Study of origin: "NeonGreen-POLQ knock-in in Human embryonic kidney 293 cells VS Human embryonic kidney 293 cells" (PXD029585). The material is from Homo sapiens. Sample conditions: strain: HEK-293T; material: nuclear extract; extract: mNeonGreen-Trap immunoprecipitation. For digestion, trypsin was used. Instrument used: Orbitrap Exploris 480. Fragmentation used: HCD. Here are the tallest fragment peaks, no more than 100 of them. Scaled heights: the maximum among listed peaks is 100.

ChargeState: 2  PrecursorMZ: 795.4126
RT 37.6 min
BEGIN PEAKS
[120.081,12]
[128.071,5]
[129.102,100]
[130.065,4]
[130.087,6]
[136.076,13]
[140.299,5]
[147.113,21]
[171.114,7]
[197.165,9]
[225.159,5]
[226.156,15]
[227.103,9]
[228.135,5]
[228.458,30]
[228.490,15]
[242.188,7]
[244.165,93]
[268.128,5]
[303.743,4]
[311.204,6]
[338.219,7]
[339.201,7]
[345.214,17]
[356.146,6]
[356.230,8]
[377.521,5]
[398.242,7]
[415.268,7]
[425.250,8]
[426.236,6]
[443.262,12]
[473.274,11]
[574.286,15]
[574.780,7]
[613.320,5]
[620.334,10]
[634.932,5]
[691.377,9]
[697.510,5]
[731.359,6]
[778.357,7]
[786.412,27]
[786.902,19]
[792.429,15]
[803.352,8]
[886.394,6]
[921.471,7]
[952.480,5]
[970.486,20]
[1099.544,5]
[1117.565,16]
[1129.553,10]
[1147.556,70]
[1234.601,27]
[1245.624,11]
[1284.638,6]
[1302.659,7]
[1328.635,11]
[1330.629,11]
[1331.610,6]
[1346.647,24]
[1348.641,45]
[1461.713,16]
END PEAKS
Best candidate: KLNSPEETAFQTPK (0.99)
Modified residues: none
Molecular formula: C70H112N18O24
Calculated mass: 1588.8097 Da
Precursor mass error: +0.6 ppm
Bonds covered: 12 of 13
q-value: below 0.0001
From protein: Nucleoporin NDC1 (NDC1, Q9BTX1)
Position in protein: 403-416
Precursor neutral mass: 1588.811 Da
Peak labels:
120.081: immonium F
129.102: y1-H2O
130.087: y1-NH3
147.113: y1
225.159: b2-NH3
226.156: y2-H2O
227.103: PE internal
228.135: LN internal
242.188: b2
244.165: y2
338.219: b3-H2O
339.201: b3-NH3
345.214: y3
356.146: PEE internal
356.230: b3
415.268: a4
425.250: b4-H2O
426.236: b4-NH3
443.262: b4
473.274: y4
574.286: y10^2
620.334: y5
691.377: y6
731.359: y13^2
786.412: prec-H2O^2
786.902: prec-NH3^2
792.429: y7
921.471: y8
952.480: b9-H2O
970.486: b9
1099.544: b10-H2O
1117.565: b10
1129.553: y10-H2O
1147.556: y10
1234.601: y11
1245.624: b11
1328.635: b12-H2O
1330.629: y12-H2O
1331.610: y12-NH3
1346.647: b12
1348.641: y12
1461.713: y13